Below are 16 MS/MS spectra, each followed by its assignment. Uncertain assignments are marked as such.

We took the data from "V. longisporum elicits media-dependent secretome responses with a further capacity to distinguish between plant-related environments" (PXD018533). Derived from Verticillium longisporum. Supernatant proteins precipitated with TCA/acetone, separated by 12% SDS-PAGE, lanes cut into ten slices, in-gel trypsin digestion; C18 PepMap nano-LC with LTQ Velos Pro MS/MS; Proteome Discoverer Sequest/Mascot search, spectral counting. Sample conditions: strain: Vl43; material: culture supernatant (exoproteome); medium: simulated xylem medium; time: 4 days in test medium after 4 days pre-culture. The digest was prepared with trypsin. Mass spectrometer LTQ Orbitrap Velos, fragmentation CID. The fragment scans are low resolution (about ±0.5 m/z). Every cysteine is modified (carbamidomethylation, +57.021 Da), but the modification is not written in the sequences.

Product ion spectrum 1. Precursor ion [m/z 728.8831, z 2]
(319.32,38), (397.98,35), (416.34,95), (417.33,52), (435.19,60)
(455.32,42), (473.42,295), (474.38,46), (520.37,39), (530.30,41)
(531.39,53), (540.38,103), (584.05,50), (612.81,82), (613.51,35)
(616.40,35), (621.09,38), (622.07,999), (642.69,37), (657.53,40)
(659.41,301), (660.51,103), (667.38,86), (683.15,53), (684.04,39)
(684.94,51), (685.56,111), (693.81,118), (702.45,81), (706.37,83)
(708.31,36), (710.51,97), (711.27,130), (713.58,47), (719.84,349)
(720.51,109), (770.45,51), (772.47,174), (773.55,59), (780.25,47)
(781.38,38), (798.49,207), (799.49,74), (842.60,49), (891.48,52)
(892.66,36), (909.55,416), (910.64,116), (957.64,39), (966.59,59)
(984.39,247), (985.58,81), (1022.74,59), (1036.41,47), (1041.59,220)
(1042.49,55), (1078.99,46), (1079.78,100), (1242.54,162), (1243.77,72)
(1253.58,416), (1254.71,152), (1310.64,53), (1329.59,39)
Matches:
  TIYGIHLWGPN[Deamidated]GK (firm, 98%)
Modifications: deamidation on N11
Monoisotopic mass: 1455.7510 Da
Backbone bonds with an ion: 11 of 12
Measured neutral mass: 1455.752 Da
Interpreted peaks: y3 = 319.32, y4 = 416.34, b4 = 435.19, y5 = 473.42, y5 isotope = 474.38, a5 = 520.37, b5-H2O = 530.30, y10++ = 540.38, y11++ = 622.07, a6 = 657.53, y6 = 659.41, y6 isotope = 660.51, b6-H2O = 667.38, b6 = 685.56, parent-H2O++ = 719.84, y7 = 772.47, y7 isotope = 773.55, b7 = 798.49, b7 isotope = 799.49, y8-H2O = 891.48, y8-H2O isotope = 892.66, y8 = 909.55, y8 isotope = 910.64, b8-H2O = 966.59, b8 = 984.39, b8 isotope = 985.58, y9 = 1022.74, b9 = 1041.59, b9 isotope = 1042.49, y10 = 1079.78, y11 = 1242.54, b11 = 1253.58, b11 isotope = 1254.71, b12 = 1310.64

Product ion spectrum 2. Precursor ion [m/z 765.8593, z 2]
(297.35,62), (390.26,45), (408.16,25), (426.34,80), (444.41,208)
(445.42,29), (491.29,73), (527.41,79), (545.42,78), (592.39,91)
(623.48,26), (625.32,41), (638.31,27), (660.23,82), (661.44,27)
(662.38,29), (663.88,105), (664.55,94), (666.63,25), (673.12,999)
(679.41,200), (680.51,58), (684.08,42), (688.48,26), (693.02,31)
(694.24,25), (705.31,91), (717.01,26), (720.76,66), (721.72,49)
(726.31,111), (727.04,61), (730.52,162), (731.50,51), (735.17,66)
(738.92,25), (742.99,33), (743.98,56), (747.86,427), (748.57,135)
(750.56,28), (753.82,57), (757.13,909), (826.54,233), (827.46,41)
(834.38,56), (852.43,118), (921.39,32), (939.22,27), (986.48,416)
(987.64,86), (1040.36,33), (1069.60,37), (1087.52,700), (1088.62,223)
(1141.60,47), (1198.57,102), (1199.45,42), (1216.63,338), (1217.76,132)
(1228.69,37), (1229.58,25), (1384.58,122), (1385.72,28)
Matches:
  ADKQ[Deamidated]TCFSTTSGVK (firm, 99%)
Modifications: deamidation on Q4
Monoisotopic mass: 1529.7032 Da
Backbone bonds with an ion: 12 of 13
Measured neutral mass: 1529.704 Da
Interpreted peaks: b3-H2O = 297.35, y4 = 390.26, b4-H2O = 426.34, b4 = 444.41, b4 isotope = 445.42, y5 = 491.29, b5-H2O = 527.41, b5 = 545.42, y6 = 592.39, y7-NH3 = 662.38, y12-H2O++ = 663.88, y12++ = 673.12, y7 = 679.41, y7 isotope = 680.51, b6 = 705.31, y13++ = 730.52, parent-H2O++ = 757.13, y8 = 826.54, y8 isotope = 827.46, b7-H2O = 834.38, b7 = 852.43, b8-H2O = 921.39, y9 = 986.48, y9 isotope = 987.64, b9 = 1040.36, y10-H2O = 1069.60, y10 = 1087.52, y10 isotope = 1088.62, b10 = 1141.60, y11-H2O = 1198.57, y11-H2O isotope = 1199.45, y11 = 1216.63, y11 isotope = 1217.76, b11 = 1228.69, b11 isotope = 1229.58, b13 = 1384.58, b13 isotope = 1385.72

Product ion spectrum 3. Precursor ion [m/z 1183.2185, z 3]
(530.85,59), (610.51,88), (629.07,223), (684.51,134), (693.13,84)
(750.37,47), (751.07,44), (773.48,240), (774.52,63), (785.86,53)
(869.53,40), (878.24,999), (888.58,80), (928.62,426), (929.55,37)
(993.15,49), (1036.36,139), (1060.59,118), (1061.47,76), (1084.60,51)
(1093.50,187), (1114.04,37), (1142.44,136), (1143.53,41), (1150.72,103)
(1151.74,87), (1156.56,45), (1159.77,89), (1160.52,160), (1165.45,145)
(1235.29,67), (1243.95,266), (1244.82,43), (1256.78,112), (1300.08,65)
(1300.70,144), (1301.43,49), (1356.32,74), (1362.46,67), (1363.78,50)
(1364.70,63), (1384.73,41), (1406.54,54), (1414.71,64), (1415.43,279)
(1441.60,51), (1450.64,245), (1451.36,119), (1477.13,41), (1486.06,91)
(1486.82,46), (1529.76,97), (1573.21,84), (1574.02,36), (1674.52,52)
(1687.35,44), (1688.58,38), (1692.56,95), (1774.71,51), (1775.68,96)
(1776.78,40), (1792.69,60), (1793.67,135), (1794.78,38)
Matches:
  ATDDSSAATQLVSDNSQ[Deamidated]TPSADQPVGDDYPKPIR (fair, 75%)
  ATDDSSAATQLVSDN[Deamidated]SQTPSADQPVGDDYPKPIR (speculative, 20%)
Positional isomers that this scan does not fully resolve.
Measured neutral mass: 3546.634 Da
Interpreted peaks under the best match: y9++ = 530.85, y5 = 610.51, y11++ = 629.07, y12++ = 693.13, y13++ = 750.37, y6 = 773.48, y6 isotope = 774.52, y14++ = 785.86, y16++ = 878.24, y17++ = 928.62, y18++ = 993.15, y19++ = 1036.36, y9 = 1060.59, y20-H2O++ = 1084.60, y20++ = 1093.50, y10 or y33+++ = 1159.77, b12 = 1160.52, y23++ = 1243.95, y11 = 1256.78, y24++ = 1300.70, b14 = 1362.46, y25++ = 1364.70, y12 = 1384.73, y26++ = 1415.43, y27++ = 1450.64, y28++ = 1486.06, y29++ = 1529.76, y30++ or b31-H2O++ = 1573.21, b33++ = 1687.35, b17 = 1692.56, b18 = 1793.67, b18 isotope = 1794.78

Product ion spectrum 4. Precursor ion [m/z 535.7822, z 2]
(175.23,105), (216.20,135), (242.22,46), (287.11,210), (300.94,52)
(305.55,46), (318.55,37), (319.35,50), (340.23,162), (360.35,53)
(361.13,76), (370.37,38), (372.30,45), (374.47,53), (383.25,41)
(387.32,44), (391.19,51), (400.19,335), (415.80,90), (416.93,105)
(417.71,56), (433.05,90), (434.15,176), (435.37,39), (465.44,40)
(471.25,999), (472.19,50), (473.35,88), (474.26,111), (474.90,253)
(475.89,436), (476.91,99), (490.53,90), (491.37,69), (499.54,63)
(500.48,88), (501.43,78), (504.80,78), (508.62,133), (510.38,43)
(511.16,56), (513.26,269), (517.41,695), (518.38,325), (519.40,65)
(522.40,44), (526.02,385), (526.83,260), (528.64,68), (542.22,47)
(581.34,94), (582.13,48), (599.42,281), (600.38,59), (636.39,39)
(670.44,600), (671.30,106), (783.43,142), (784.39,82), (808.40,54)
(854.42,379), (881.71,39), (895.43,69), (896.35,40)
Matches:
  SQALQAPAQR as its M+1 isotope (good, 90%)
Modifications: none
Monoisotopic mass: 1068.5676 Da
Backbone bonds with an ion: 6 of 9
Measured neutral mass: 1069.550 Da (M+1 peak)
Interpreted peaks: y1 = 175.23, b2 = 216.20, b3 = 287.11, a4 = 372.30, b4-NH3 = 383.25, b4 = 400.19, y4 = 471.25, y4 isotope = 472.19, b5-H2O = 510.38, b5-NH3 = 511.16, parent-H2O++ = 526.02, y5 = 542.22, b6-H2O = 581.34, b6 = 599.42, b6 isotope = 600.38, y6 = 670.44, y6 isotope = 671.30, y7 = 783.43, y7 isotope = 784.39, y8 = 854.42, b9 = 895.43, b9 isotope = 896.35

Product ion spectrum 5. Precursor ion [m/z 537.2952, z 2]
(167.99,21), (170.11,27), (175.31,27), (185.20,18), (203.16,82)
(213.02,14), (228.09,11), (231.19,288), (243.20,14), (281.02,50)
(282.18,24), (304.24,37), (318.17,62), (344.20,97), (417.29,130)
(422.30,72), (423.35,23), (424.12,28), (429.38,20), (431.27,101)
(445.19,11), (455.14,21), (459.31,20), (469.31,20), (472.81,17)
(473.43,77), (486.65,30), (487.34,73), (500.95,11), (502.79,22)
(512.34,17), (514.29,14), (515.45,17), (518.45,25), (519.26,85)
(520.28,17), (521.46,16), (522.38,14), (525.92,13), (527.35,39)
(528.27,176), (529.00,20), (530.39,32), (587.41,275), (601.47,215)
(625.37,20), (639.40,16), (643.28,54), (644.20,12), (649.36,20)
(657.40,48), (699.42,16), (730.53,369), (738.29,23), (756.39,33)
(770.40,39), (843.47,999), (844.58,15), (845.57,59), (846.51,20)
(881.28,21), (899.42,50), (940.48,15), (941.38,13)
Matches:
  TELEGLIE[Methyl]R (tentative, 60%)
  TELE[Methyl]GLIER (speculative, 30%)
Positional isomers that this scan does not fully resolve.
Measured neutral mass: 1072.576 Da
Interpreted peaks under the best match: y1 = 175.31, a2 = 203.16, b2 = 231.19, y2 = 318.17, b3 = 344.20, y7++ = 422.30, y3 = 431.27, b4-H2O = 455.14, b4 = 473.43, y4-NH3 = 527.35, parent-H2O++ = 528.27, b5 = 530.39, y5 = 601.47, b6-H2O = 625.37, b6 = 643.28, b6 isotope = 644.20, y6 = 730.53, b7-H2O = 738.29, b7 = 756.39, y7 = 843.47, y7 isotope = 844.58, b8 = 899.42

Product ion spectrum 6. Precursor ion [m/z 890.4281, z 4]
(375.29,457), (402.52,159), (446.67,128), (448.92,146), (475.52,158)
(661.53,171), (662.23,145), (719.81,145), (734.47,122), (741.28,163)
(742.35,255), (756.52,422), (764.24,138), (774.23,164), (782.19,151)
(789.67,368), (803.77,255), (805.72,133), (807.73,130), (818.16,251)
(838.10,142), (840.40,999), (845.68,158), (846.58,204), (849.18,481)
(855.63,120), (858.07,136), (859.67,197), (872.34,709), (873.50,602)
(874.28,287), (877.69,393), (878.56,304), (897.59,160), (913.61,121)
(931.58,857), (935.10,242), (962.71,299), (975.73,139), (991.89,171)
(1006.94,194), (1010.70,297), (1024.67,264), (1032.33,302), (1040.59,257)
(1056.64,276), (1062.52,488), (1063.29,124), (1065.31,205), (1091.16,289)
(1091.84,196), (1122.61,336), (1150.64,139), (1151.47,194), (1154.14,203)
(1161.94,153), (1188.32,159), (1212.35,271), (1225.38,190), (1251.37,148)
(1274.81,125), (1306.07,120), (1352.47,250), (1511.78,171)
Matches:
  NLEGHGYPTSAATLVSVGNLDPDVGM[Oxidation]WEDAASIR (speculative, 35%)
  NLEGHGYPTSAATLVSVGNLDPDVGMW[Oxidation]EDAASIR (speculative, 5%)
  none of these (tentative, 60%)
Positional isomers that this scan does not fully resolve.
Measured neutral mass: 3557.683 Da
Interpreted peaks under the best match: y3 = 375.29, b15++ = 756.52, y14++ = 789.67, b17-H2O++ or a8 = 840.40, b17++ = 849.18, b18++ = 877.69, y17++ = 931.58, b19++ = 935.10, b20++ = 991.89, y19++ = 1024.67, b10 = 1056.64, y10 = 1151.47, b15 = 1511.78

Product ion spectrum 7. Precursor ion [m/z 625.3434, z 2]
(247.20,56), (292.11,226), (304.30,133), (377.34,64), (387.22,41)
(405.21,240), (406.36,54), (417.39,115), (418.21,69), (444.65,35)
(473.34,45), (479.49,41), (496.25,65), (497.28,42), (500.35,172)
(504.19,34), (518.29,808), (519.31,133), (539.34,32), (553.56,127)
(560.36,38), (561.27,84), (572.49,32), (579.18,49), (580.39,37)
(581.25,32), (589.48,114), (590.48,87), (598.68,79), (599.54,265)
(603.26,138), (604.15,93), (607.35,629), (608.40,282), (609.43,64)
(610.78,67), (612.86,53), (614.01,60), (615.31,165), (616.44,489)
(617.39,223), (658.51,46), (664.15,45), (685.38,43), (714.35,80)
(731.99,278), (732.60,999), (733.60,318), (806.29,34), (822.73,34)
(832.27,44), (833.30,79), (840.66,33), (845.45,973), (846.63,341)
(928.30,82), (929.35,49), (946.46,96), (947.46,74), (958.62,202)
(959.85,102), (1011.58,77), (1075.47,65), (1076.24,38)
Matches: none found
Measured neutral mass: 1248.672 Da

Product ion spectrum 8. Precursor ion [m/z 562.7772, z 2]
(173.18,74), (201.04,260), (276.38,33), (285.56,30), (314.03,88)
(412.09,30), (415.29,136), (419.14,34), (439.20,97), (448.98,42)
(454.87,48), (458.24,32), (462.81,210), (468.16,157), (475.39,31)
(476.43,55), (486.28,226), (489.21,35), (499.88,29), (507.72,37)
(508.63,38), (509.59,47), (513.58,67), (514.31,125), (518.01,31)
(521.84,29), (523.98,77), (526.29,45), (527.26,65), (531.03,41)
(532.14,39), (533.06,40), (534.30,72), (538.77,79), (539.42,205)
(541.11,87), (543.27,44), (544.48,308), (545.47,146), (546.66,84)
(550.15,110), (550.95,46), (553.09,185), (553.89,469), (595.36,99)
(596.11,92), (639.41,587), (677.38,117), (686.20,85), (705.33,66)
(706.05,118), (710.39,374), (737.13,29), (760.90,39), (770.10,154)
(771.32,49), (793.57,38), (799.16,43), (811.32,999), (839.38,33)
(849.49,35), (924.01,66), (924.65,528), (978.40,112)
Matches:
  GE[Methyl]ITAAEYEK (good, 90%)
Modifications: methylation on E2
Monoisotopic mass: 1123.5397 Da
Backbone bonds with an ion: 8 of 9
Measured neutral mass: 1123.540 Da
Interpreted peaks: a2 = 173.18, b2 = 201.04, b3 = 314.03, b4 = 415.29, y3 = 439.20, a5 = 458.24, y8++ = 462.81, b5-H2O = 468.16, b5 = 486.28, y9++ = 534.30, b6-H2O = 539.42, y4-H2O = 550.15, parent-H2O++ = 553.89, y5 = 639.41, b7 = 686.20, y6 = 710.39, y7 = 811.32, b8 = 849.49, y8 = 924.65, b9 = 978.40

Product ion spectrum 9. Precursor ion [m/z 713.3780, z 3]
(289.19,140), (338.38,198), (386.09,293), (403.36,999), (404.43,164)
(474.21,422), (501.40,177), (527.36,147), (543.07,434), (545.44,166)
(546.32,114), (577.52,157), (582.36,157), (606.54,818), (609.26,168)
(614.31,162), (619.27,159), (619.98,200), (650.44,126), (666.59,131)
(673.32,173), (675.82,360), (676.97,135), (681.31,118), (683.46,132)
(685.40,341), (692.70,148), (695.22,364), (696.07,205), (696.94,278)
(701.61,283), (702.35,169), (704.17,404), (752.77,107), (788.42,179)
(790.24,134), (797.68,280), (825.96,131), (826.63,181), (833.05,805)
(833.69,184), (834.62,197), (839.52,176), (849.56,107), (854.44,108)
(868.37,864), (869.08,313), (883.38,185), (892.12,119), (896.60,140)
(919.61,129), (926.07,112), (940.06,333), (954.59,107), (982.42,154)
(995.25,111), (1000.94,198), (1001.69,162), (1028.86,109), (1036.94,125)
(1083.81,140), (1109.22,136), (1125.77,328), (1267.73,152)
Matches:
  LQLDPATSQVAILN[Deamidated]QAAGGNR (good, 90%)
  LQLDPATSQVAILNQ[Deamidated]AAGGNR (speculative, 5%)
Positional isomers that this scan does not fully resolve.
Modifications: deamidation on N14
Monoisotopic mass: 2137.1127 Da
Backbone bonds with an ion: 9 of 20
Measured neutral mass: 2137.112 Da
Interpreted peaks under the best match: y2 = 289.19, b3-NH3 = 338.38, y4 = 403.36, y4 isotope = 404.43, y5 = 474.21, b10++ or y6-H2O = 527.36, y11++ = 543.07, y6 = 545.44, y7 = 673.32, b13++ = 675.82, y8 = 788.42, b15++ = 797.68, b8 = 826.63, b16++ = 833.05, b17++ = 868.37, b9 = 954.59

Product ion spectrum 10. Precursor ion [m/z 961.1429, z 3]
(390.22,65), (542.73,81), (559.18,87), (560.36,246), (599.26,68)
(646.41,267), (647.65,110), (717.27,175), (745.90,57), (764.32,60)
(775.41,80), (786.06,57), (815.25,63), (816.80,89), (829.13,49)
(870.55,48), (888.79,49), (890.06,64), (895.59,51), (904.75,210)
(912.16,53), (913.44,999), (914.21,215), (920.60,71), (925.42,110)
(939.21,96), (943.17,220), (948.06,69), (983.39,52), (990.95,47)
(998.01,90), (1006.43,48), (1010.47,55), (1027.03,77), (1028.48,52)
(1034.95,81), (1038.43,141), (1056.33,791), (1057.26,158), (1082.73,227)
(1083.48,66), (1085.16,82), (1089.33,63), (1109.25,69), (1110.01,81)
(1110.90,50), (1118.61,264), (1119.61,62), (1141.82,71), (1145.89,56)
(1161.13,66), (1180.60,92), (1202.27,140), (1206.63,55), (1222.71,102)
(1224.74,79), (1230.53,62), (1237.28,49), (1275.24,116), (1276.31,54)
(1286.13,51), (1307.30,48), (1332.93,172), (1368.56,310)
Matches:
  PVWVTETGWPASGPVWDEAVASVQNAK (good, 90%)
Modifications: none
Monoisotopic mass: 2880.4083 Da
Backbone bonds with an ion: 8 of 26
Measured neutral mass: 2880.407 Da
Interpreted peaks: y5 = 559.18, y6 = 646.41, y7 = 717.27, y15++ = 786.06, y18++ = 913.44, y19++ = 1006.43, y20++ = 1034.95, b9-H2O = 1038.43, b9 = 1056.33, b9 isotope = 1057.26, b20++ = 1082.73, b21++ = 1118.61, b25++ = 1332.93, b13 or b26++ = 1368.56

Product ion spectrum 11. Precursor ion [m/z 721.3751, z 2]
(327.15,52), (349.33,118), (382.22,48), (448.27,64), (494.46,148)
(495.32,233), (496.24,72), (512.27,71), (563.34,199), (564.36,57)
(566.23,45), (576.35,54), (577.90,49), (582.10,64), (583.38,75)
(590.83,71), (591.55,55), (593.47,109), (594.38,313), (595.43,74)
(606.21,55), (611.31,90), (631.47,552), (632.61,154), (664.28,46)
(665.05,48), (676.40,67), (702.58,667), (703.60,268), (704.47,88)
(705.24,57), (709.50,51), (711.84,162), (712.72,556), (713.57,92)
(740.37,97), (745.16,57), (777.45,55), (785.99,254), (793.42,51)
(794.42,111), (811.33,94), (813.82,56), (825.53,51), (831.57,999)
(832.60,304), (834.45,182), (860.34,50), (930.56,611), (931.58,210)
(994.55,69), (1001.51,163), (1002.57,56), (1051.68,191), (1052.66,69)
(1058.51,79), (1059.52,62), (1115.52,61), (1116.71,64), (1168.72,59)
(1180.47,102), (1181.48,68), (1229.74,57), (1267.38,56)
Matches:
  PDNGGAVEAPFIVR (firm, 99%)
Modifications: none
Monoisotopic mass: 1440.7361 Da
Backbone bonds with an ion: 9 of 13
Measured neutral mass: 1440.736 Da
Interpreted peaks: b3 = 327.15, b6-NH3 = 495.32, b6-NH3 isotope = 496.24, b6 = 512.27, a7 = 583.38, b7-H2O = 593.47, b7-NH3 = 594.38, b7-NH3 isotope = 595.43, b7 = 611.31, y5 = 631.47, y5 isotope = 632.61, y6 = 702.58, y6 isotope = 703.60, parent-H2O++ = 712.72, b8 = 740.37, b9-H2O = 793.42, b9-NH3 = 794.42, b9 = 811.33, y7 = 831.57, y7 isotope = 832.60, y8 = 930.56, y8 isotope = 931.58, y9 = 1001.51, y9 isotope = 1002.57, y10 = 1058.51, y10 isotope = 1059.52, y11 = 1115.52, b12 = 1168.72, y12 = 1229.74

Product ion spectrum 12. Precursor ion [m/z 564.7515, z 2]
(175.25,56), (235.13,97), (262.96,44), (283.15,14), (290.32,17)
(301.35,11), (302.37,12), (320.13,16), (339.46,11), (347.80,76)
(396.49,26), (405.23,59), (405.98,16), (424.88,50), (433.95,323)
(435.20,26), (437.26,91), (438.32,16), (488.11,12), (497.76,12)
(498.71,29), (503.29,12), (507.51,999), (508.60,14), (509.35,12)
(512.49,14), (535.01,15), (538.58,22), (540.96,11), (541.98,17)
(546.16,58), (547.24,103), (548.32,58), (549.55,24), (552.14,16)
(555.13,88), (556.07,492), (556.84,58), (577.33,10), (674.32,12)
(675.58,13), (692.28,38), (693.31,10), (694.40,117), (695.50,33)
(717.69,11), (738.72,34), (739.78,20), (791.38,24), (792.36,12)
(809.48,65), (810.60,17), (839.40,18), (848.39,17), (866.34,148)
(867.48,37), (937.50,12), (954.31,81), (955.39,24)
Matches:
  DFGN[Deamidated]KEFDR (firm, 99%)
Modifications: deamidation on N4
Monoisotopic mass: 1127.4884 Da
Backbone bonds with an ion: 6 of 8
Measured neutral mass: 1127.488 Da
Interpreted peaks: y1 = 175.25, a2 = 235.13, b2 = 262.96, y5++ = 347.80, y6++ = 405.23, y7++ = 433.95, b4 = 435.20, y3 = 437.26, y3 isotope = 438.32, y8++ = 507.51, b5-NH3 = 546.16, parent-H2O++ = 556.07, b6 = 692.28, b6 isotope = 693.31, y5 = 694.40, y5 isotope = 695.50, y6-H2O = 791.38, y6 = 809.48, y6 isotope = 810.60, y7 = 866.34, y7 isotope = 867.48, b8 = 954.31, b8 isotope = 955.39

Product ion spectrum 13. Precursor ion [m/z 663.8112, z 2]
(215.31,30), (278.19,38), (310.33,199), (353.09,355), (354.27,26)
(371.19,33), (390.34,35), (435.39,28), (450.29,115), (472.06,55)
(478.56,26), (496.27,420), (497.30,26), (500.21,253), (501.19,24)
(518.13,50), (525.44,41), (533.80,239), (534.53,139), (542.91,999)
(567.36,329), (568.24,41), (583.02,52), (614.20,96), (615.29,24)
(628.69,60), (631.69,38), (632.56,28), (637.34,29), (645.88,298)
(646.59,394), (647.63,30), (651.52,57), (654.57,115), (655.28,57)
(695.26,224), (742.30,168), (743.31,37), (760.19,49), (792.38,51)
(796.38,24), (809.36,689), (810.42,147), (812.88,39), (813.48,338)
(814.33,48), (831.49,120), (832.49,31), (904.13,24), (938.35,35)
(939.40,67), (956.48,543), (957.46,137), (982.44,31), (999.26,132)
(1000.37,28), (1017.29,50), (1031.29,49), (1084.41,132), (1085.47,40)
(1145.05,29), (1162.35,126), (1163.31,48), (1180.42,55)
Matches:
  EIQFNQAWM[Dioxidation]K (tentative, 60%)
  EIQFNQAW[Dioxidation]MK (speculative, 30%)
Positional isomers that this scan does not fully resolve.
Measured neutral mass: 1325.608 Da
Interpreted peaks under the best match: a2 = 215.31, y2 = 310.33, b3-H2O = 353.09, b3 = 371.19, y3 = 496.27, y3 isotope = 497.30, b4-H2O = 500.21, b4 = 518.13, y8++ = 542.91, y4 = 567.36, y4 isotope = 568.24, b5-H2O = 614.20, parent-H2O++ = 654.57, y5 = 695.26, b6-H2O = 742.30, y6-NH3 = 792.38, y6 = 809.36, y6 isotope = 810.42, b7-H2O = 813.48, b7 = 831.49, b7 isotope = 832.49, y7-NH3 = 939.40, y7 = 956.48, y7 isotope = 957.46, y8 = 1084.41, y8 isotope = 1085.47, b9-H2O = 1162.35, b9-H2O isotope = 1163.31

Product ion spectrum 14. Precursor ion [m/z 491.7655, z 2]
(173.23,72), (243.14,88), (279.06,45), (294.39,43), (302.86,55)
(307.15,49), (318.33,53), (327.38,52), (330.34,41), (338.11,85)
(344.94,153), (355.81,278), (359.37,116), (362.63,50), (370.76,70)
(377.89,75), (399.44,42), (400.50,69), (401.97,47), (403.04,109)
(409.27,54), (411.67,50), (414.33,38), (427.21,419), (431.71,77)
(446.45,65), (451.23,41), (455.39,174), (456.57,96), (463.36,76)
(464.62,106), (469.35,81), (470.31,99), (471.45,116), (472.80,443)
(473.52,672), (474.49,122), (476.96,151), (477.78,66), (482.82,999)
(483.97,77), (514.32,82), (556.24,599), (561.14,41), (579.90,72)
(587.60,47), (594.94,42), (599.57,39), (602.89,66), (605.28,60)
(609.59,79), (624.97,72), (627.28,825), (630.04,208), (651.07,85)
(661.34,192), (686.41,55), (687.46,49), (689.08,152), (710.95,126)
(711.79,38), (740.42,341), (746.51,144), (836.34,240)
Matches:
  [Formyl]-ITLADFFK (good, 90%)
Modifications: formylation on the N-terminus
Monoisotopic mass: 981.5171 Da
Backbone bonds with an ion: 4 of 7
Measured neutral mass: 981.516 Da
Interpreted peaks: b2 = 243.14, b3-H2O = 338.11, y6++ = 370.76, b4-H2O = 409.27, b4 = 427.21, parent-H2O++ = 482.82, y4 = 556.24, y5 = 627.28, a6 = 661.34, y6 = 740.42, b7 = 836.34

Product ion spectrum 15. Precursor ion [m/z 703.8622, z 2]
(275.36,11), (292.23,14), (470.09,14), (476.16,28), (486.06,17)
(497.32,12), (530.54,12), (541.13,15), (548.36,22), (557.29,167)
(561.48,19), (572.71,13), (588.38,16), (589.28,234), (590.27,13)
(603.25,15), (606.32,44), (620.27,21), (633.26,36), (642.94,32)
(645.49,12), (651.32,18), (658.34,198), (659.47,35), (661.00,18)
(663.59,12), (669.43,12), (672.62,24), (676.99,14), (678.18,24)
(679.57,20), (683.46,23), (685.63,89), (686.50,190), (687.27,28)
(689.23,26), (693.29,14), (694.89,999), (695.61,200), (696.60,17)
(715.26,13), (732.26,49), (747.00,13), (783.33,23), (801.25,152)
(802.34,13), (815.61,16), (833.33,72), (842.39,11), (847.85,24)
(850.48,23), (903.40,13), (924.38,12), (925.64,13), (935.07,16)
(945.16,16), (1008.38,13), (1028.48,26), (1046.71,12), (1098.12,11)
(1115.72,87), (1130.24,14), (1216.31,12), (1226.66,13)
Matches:
  QYSNLE[Methyl]TPEALK (tentative, 40%)
  none of these (tentative, 60%)
Measured neutral mass: 1405.710 Da
Interpreted peaks: b4-NH3 = 476.16, y5 = 557.29, b5-NH3 = 589.28, b5-NH3 isotope = 590.27, b5 = 606.32, y6 = 658.34, y6 isotope = 659.47, parent-H2O++ = 694.89, b6-NH3 = 732.26, y7-H2O = 783.33, y7 = 801.25, y7 isotope = 802.34, b7-NH3 = 833.33, b7 = 850.48, y9 = 1028.48, y10 = 1115.72

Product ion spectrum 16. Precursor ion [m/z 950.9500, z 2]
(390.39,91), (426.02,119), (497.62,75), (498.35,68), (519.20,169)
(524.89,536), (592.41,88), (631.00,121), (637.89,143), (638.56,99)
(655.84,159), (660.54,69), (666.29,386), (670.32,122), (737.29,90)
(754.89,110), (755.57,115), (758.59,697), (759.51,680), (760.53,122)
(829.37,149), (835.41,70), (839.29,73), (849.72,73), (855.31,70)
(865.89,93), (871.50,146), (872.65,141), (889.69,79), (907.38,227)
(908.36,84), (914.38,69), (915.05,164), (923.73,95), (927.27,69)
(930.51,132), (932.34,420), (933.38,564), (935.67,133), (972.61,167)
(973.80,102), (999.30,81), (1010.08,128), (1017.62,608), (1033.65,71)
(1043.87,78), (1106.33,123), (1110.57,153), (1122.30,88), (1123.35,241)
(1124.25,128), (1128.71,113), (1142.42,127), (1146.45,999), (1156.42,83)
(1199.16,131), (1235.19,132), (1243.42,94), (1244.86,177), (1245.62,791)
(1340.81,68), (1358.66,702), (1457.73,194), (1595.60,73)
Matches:
  EN[Deamidated]AQVLVESTYFENTR (tentative, 55%)
  ENAQ[Deamidated]VLVESTYFENTR (tentative, 40%)
Positional isomers that this scan does not fully resolve.
Measured neutral mass: 1899.885 Da
Interpreted peaks under the best match: y4 = 519.20, y5 = 666.29, b7-H2O = 737.29, y6 = 829.37, y7 = 930.51, y8 = 1017.62, y9 = 1146.45, y10 = 1245.62, y11-H2O = 1340.81, y11 = 1358.66, y12 = 1457.73